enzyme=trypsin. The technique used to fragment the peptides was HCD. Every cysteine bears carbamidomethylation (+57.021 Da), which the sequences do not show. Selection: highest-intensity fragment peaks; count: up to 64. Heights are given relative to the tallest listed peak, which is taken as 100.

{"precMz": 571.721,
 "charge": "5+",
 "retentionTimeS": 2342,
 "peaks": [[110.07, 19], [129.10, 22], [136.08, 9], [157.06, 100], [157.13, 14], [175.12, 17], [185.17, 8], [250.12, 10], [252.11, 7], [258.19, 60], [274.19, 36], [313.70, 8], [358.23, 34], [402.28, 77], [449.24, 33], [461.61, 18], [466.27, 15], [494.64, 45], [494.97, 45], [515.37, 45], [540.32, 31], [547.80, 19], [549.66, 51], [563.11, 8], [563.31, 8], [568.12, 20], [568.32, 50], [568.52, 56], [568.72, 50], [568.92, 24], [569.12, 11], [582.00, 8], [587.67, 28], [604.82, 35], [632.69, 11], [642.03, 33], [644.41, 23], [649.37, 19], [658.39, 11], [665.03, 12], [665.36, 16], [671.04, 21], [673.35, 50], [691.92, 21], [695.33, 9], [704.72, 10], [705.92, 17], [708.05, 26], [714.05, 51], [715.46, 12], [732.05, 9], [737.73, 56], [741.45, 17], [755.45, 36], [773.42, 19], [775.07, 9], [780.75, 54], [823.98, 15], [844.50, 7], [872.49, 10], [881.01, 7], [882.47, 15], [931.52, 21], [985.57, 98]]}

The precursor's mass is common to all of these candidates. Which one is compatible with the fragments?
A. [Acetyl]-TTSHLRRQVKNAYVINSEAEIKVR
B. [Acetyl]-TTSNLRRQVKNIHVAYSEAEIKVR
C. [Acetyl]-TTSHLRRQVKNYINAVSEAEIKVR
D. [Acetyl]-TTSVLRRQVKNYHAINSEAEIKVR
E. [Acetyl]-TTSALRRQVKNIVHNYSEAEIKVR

E
Match counts for b and y ions: 15 for A, 18 for B, 15 for C, 15 for D and 26 for E.

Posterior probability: 99%
What each peak is: y(1) at 175.12, y(2) at 274.19, y(3) at 402.28, y(4) at 515.37, y(4)(2+) at 258.19, y(5) at 644.41, y(6)(2+) at 358.23, y(7) at 844.50, y(8) at 931.52, y(8)(2+) at 466.27, y(9)(2+) at 547.80, y(10)(2+) at 604.82, y(11)(2+) at 673.35, y(11)(3+) at 449.24, b(11)(2+) at 649.37, b(12)(2+) at 705.92, b(13)(2+) at 755.45, b(14)(2+) at 823.98, b(14)(3+) at 549.66, b(15)(2+) at 881.01, b(15)(3+) at 587.67, b(16)(3+) at 642.03, b(17)(3+) at 671.04, b(18)(3+) at 714.05, b(19)(3+) at 737.73, b(20)(3+) at 780.75, y(5)-18(2+) at 313.70, b(15)-17(2+) at 872.49, prec-18(5+) at 568.12, prec-17(5+) at 568.32, internal-HN at 252.11, imm H at 110.07, imm Y at 136.08, prec-17(5+) M+1 at 568.52, prec-17(5+) M+2 at 568.72, prec-17(5+) M+3 at 568.92